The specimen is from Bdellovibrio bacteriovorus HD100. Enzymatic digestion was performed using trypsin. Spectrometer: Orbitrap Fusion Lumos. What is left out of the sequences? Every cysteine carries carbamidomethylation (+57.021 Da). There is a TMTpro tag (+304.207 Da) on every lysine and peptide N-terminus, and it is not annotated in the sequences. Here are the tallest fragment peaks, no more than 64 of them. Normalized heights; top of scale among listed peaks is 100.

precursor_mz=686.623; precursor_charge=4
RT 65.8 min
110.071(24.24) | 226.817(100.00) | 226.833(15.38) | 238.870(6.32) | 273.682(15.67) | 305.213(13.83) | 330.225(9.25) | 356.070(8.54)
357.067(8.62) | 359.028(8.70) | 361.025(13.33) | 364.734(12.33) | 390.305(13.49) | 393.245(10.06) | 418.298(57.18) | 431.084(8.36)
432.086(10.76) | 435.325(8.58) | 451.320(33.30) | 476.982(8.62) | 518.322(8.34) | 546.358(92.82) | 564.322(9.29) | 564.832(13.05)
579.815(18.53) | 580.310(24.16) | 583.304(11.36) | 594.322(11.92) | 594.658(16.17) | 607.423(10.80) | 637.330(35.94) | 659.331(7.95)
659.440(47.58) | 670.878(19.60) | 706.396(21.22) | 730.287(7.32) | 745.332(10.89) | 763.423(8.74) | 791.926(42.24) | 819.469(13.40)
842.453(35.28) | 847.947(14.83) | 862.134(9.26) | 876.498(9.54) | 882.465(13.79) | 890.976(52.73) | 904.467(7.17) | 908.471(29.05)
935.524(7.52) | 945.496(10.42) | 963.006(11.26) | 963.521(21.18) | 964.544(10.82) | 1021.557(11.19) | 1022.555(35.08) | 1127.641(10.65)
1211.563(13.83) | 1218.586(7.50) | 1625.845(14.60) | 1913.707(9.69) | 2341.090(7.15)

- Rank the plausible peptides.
  1) IQLCGSPTGNANVYEIDRK: 99%

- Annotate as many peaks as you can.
  546.36 = b2 | 418.30 = b1 | 890.98 = y13²⁺ | 659.44 = b3 | 791.93 = y11²⁺ | 842.45 = y12²⁺ | 451.32 = y1 | 706.40 = y9²⁺ | 963.52 = b6 | 670.88 = y8²⁺ | 594.66 = y13³⁺ M+1 | 305.21 = intact tag | 882.47 = y13-NH3²⁺ | 390.31 = a1 | 819.47 = b4 | 594.32 = y13³⁺ | 963.01 = y15²⁺ | 607.42 = y2 | 1127.64 = y6 | 876.50 = b5 | 564.32 = y6²⁺ | 763.42 = y10²⁺ | 935.52 = a6